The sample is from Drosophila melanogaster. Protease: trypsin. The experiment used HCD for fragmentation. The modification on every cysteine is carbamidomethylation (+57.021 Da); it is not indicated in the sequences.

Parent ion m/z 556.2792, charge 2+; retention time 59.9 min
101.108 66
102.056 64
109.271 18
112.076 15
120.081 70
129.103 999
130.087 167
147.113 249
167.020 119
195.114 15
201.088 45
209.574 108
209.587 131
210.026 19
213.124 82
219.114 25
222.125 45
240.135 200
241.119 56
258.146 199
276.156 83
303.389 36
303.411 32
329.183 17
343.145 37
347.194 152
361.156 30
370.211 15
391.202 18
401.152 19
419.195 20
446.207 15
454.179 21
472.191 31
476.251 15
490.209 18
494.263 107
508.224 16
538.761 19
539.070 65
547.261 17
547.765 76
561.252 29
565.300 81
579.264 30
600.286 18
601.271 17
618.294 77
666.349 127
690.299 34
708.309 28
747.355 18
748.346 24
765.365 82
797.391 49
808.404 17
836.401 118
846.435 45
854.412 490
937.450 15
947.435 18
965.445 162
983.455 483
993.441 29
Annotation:
147.113 → y1
276.156 → y2
347.194 → y3
494.263 → y4
565.300 → y5
666.349 → y6
797.391 → y7
854.412 → y8
983.455 → y9
258.146 → b2
446.207 → b4
547.261 → b5
618.294 → b6
765.365 → b7
836.401 → b8
965.445 → b9
129.103 → y1-H2O
130.087 → y1-NH3
329.183 → y3-H2O
476.251 → y4-H2O
419.195 → y8-NH3++
240.135 → b2-H2O
241.119 → b2-NH3
600.286 → b6-H2O
601.271 → b6-NH3
747.355 → b7-H2O
947.435 → b9-H2O
101.108 → a1
808.404 → a8
937.450 → a9
547.765 → parent-NH3++
201.088 → AE internal
219.114 → AF internal
361.156 → GMTA internal
391.202 → TAFA internal
102.056 → immonium E
120.081 → immonium F
Proposed sequence: KEGMTAFAEK (0.99)
Formula: C48H78N12O16S
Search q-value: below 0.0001
Organism: Drosophila melanogaster
Order not shown by the fragments: none